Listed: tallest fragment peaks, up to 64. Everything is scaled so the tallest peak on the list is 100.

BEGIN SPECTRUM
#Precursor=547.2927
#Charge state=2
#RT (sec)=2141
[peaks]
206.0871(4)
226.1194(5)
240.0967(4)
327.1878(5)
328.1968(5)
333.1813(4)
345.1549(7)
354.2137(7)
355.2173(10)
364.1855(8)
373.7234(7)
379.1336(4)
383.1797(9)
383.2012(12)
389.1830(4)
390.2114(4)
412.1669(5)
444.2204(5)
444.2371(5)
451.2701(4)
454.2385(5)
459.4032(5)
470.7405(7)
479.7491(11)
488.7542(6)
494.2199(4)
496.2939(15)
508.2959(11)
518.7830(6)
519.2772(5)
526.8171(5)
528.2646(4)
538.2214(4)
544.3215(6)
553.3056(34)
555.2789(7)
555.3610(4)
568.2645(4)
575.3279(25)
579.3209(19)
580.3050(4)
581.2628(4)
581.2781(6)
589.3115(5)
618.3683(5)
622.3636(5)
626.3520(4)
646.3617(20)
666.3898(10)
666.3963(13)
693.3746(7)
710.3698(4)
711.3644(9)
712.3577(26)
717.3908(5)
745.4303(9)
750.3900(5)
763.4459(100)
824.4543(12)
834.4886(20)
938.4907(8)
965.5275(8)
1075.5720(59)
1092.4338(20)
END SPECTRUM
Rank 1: QMAPLGLGHAV
Chance of being right: 99%
Competing matches: none found
Elemental formula: C48H80N14O13S
Theoretical neutral mass: 1092.5750 Da
Explained intensity: 40%
From protein: UTP--glucose-1-phosphate uridylyltransferase (CCNA_03752, A0A0H3CCD6)
Position in protein: 112-122
Peptide ends: one end was not made by the enzyme
Labelled peaks: 383.2012: y4, 496.2939: y5, 553.3056: y6, 666.3963: y7, 763.4459: y8, 834.4886: y9, 965.5275: y10, 488.7542: b10++, 581.2781: b6-NH3, 693.3746: b7-H2O, 750.3900: b8-H2O, 444.2371: b9-H2O++, 479.7491: b10-H2O++, 575.3279: internal PLGLGH

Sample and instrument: Sample: Caulobacter vibrioides NA1000. Conditions of this sample: strain: NA1000; medium: PYE. Digestion: trypsin. MS instrument: timsTOF Pro.